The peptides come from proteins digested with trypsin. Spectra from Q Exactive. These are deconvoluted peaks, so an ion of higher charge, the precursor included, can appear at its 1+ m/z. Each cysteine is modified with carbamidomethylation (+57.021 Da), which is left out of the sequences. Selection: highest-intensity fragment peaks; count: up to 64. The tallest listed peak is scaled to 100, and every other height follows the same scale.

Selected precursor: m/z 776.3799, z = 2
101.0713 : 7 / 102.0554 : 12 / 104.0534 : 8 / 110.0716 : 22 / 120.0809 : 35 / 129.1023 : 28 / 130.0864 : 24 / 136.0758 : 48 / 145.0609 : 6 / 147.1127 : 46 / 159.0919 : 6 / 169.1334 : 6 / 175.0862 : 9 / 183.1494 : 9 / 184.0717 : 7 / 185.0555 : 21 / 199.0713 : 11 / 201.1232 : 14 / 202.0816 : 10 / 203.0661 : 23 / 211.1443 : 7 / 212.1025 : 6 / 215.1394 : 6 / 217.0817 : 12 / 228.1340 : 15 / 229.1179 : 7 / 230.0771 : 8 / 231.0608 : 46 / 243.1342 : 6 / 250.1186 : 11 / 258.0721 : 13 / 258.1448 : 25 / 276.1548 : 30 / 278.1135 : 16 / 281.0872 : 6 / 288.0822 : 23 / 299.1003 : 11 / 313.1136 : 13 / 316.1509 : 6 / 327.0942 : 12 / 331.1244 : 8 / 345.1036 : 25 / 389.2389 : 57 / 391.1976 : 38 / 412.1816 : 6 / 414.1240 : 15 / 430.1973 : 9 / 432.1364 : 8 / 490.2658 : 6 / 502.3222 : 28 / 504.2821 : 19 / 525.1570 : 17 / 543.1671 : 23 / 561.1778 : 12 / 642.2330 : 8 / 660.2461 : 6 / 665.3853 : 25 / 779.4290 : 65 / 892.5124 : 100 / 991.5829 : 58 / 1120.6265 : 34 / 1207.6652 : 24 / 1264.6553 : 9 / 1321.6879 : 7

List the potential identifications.
DDGGSEVINYILEK
Reliability: very high, 99%

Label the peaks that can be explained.
imm E 102.06; y1-H2O 129.10; y1-NH3 130.09; imm Y 136.08; int GS 145.06; y1 147.11; int GGS-H2O 184.07; int SE-H2O 199.07; int EV-CO 201.12; int GGS 202.08; a2 203.07; int LE-CO 215.14; int SE 217.08; int IN 228.13; int EV 229.12; int DGG 230.08; b2 231.06; int LE 243.13; int NY-CO 250.12; y2-H2O 258.14; y2 276.15; int NY 278.11; b3 288.08; int SEV 316.15; b4-H2O 327.09; int GGSE 331.12; b4 345.10; y3 389.24; int INY 391.20; b5-H2O 414.12; b5 432.14; int VINY 490.27; y4 502.32; int INYI 504.28; b6-H2O 543.17; b6 561.18; b7-H2O 642.23; b7 660.25; y5 665.39; y6 779.43; y7 892.51; y8 991.58; y9 1120.63; y10 1207.67; y12 1321.69

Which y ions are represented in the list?
y1, y2, y3, y4, y5, y6, y7, y8, y9, y10 and y12.

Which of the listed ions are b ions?
b2, b3, b4, b5, b6 and b7.